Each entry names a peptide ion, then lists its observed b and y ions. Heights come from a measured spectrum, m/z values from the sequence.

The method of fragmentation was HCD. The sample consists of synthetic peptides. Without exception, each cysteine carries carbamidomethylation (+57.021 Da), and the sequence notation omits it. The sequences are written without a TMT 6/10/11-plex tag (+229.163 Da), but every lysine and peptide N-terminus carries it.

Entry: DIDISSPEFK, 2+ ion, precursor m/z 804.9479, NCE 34
peak 345.197 51 b1
peak 376.276 30 y1
peak 458.281 18 b2
peak 523.344 31 y2
peak 573.308 100 b3
peak 652.387 3 y3
peak 686.392 23 b4
peak 749.440 46 y4
peak 773.424 20 b5
peak 836.472 16 y5
peak 860.456 17 b6
peak 923.504 22 y6
peak 1036.588 18 y7
peak 1086.552 6 b8
peak 1151.615 7 y8
peak 1233.620 3 b9
peak 1264.699 4 y9

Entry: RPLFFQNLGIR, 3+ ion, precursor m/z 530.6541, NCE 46
peak 175.119 100 y1
peak 193.639 7 b1^2+
peak 242.166 4 b2^2+
peak 288.203 6 y2
peak 298.708 10 b3^2+
peak 345.224 28 y3
peak 372.242 16 b4^2+
peak 386.271 19 b1
peak 445.776 25 b5^2+
peak 458.309 24 y4
peak 483.324 3 b2
peak 509.805 58 b6^2+
peak 566.827 52 b7^2+
peak 572.352 35 y5
peak 596.408 7 b3
peak 623.369 3 b8^2+
peak 651.880 4 b9^2+
peak 700.410 29 y6
peak 708.422 4 b10^2+
peak 743.477 12 b4
peak 847.478 24 y7
peak 890.545 12 b5
peak 994.547 10 y8
peak 1018.604 7 b6
peak 1107.631 4 y9
peak 1132.646 9 b7
peak 1204.684 16 y10

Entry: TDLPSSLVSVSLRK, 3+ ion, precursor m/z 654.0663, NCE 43
peak 266.692 1 y2^2+
peak 323.234 2 y3^2+
peak 331.218 12 b1
peak 366.750 3 y4^2+
peak 376.276 34 y1
peak 416.284 3 y5^2+
peak 446.245 100 b2
peak 459.800 3 y6^2+
peak 509.335 2 y7^2+
peak 559.329 42 b3
peak 565.877 2 y8^2+
peak 609.393 2 y9^2+
peak 645.461 1 y3
peak 652.909 3 y10^2+
peak 656.382 2 b4
peak 701.435 23 y11^2+
peak 732.493 4 y4
peak 743.414 6 b5
peak 757.977 10 y12^2+
peak 792.962 2 b13^2+
peak 830.446 17 b6
peak 918.593 11 y6
peak 943.530 7 b7
peak 1017.662 6 y7
peak 1042.598 2 b8
peak 1130.746 2 y8
peak 1217.778 3 y9
peak 1228.699 1 b10
peak 1304.810 3 y10
peak 1401.863 9 y11

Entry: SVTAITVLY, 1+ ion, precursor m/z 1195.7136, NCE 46
peak 317.202 100 b1
peak 416.271 75 b2
peak 517.318 100 b3
peak 588.355 64 b4
peak 701.440 11 b5
peak 802.487 1 b6

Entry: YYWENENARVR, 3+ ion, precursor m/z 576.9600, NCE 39
peak 175.119 68 y1
peak 251.166 7 y4^2+
peak 274.187 21 y2
peak 308.188 36 y5^2+
peak 372.709 7 y6^2+
peak 393.234 59 b1
peak 429.731 45 y7^2+
peak 430.288 3 y3
peak 494.252 6 y8^2+
peak 501.326 5 y4
peak 556.297 100 b2
peak 587.292 14 y9^2+
peak 615.369 8 y5
peak 668.823 25 y10^2+
peak 728.346 20 b9^2+
peak 742.376 46 b3
peak 744.411 6 y6
peak 858.454 8 y7
peak 871.419 28 b4
peak 985.462 9 b5
peak 987.497 6 y8
peak 1114.504 5 b6
peak 1173.576 3 y9
peak 1299.584 2 b8

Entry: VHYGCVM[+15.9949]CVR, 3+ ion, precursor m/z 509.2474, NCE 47
peak 175.119 26 y1
peak 233.652 21 b2^2+
peak 274.187 8 y2
peak 315.184 7 b3^2+
peak 329.239 100 b1
peak 343.695 17 b4^2+
peak 423.710 5 b5^2+
peak 434.218 11 y3
peak 466.298 72 b2
peak 581.253 2 y4
peak 629.361 3 b3
peak 686.382 5 b4

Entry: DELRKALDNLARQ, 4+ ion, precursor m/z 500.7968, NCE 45
peak 147.076 20 y1
peak 303.178 10 y2
peak 345.197 73 b1
peak 367.566 4 b5^3+
peak 372.216 14 b4^2+
peak 374.215 27 y3
peak 391.245 6 b6^3+
peak 428.940 6 b7^3+
peak 467.282 100 b8^3+
peak 474.240 81 b2
peak 487.299 18 y4
peak 505.296 59 b9^3+
peak 509.649 9 y11^3+
peak 542.991 13 b10^3+
peak 552.663 6 y12^3+
peak 566.670 18 b11^3+
peak 587.324 16 b3
peak 601.342 52 y5
peak 629.377 6 y9^2+
peak 700.419 7 b8^2+
peak 716.369 17 y6
peak 743.425 15 b4
peak 757.441 17 b9^2+
peak 829.453 6 y7
peak 900.490 9 y8

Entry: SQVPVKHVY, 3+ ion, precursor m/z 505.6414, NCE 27
peak 182.081 7 y1
peak 281.150 6 y2
peak 388.237 4 y4^2+
peak 418.208 9 y3
peak 486.297 11 y6^2+
peak 544.329 24 b3
peak 549.358 100 b6^2+
peak 617.887 52 b7^2+
peak 740.450 3 b5
peak 775.466 8 y4
peak 874.535 4 y5
peak 971.588 8 y6

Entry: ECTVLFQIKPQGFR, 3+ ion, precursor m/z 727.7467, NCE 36
peak 175.119 32 y1
peak 359.213 28 b1
peak 481.293 6 y6^2+
peak 519.243 18 b2
peak 537.835 15 y7^2+
peak 601.864 5 y8^2+
peak 604.320 83 y5
peak 620.291 28 b3
peak 675.398 20 y9^2+
peak 719.360 59 b4
peak 731.940 24 y10^2+
peak 781.474 12 y11^2+
peak 789.460 100 b9^2+
peak 831.998 6 y12^2+
peak 832.444 55 b5
peak 902.016 13 b11^2+
peak 912.014 32 y13^2+
peak 961.578 27 y6
peak 979.512 24 b6
peak 1004.061 34 b13^2+
peak 1074.662 18 y7
peak 1107.571 18 b7
peak 1202.721 20 y8
peak 1220.655 5 b8
peak 1349.789 27 y9
peak 1462.873 13 y10

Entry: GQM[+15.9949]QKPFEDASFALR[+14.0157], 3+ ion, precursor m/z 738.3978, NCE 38
peak 189.135 100 y1
peak 287.192 18 b1
peak 302.219 5 y2
peak 373.256 5 y3
peak 415.250 25 b2
peak 520.324 5 y4
peak 524.305 30 b5^2+
peak 562.286 4 b3
peak 583.796 2 y10^2+
peak 607.356 7 y5
peak 646.365 3 b7^2+
peak 678.393 67 y6
peak 690.344 3 b4
peak 710.887 5 b8^2+
peak 762.425 12 y11^2+
peak 768.400 12 b9^2+
peak 793.420 17 y7
peak 803.919 4 b10^2+
peak 826.454 17 y12^2+
peak 847.435 14 b11^2+
peak 920.969 4 b12^2+
peak 922.463 9 y8
peak 956.487 5 b13^2+
peak 1069.531 6 y9
peak 1166.584 46 y10

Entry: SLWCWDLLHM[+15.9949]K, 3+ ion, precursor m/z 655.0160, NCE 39
peak 317.202 29 b1
peak 330.689 71 y3^2+
peak 376.276 100 y1
peak 387.231 10 y4^2+
peak 430.286 58 b2
peak 443.773 6 y5^2+
peak 523.311 40 y2
peak 616.366 60 b3
peak 660.370 25 y3
peak 720.868 4 b9^2+
peak 773.454 6 y4
peak 776.396 60 b4
peak 962.476 4 b5
peak 1077.503 92 b6
peak 1190.587 29 b7
peak 1303.671 12 b8

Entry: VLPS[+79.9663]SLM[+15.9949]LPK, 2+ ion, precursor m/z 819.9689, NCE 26
peak 329.239 36 b1
peak 376.276 5 y1
peak 442.323 100 b2
peak 473.328 49 y2
peak 539.375 1 b3
peak 586.413 8 y3
peak 599.311 3 y8^2+
peak 655.853 3 y9^2+
peak 706.374 1 b4
peak 733.448 5 y4
peak 846.532 2 y5
peak 906.490 3 b6
peak 933.564 8 y6
peak 1053.525 2 b7
peak 1166.609 5 b8
peak 1197.615 10 y8
peak 1310.699 2 y9

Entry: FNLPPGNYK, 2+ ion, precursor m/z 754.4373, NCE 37
peak 376.276 17 y1
peak 377.239 26 b1
peak 404.232 6 y5^2+
peak 452.758 15 y6^2+
peak 491.282 100 b2
peak 539.339 13 y2
peak 604.366 46 b3
peak 653.382 6 y3
peak 701.418 6 b4
peak 710.403 14 y4
peak 807.456 47 y5
peak 855.493 1 b6
peak 904.509 94 y6
peak 969.536 3 b7
peak 1017.593 5 y7
peak 1131.636 4 y8
peak 1132.599 2 b8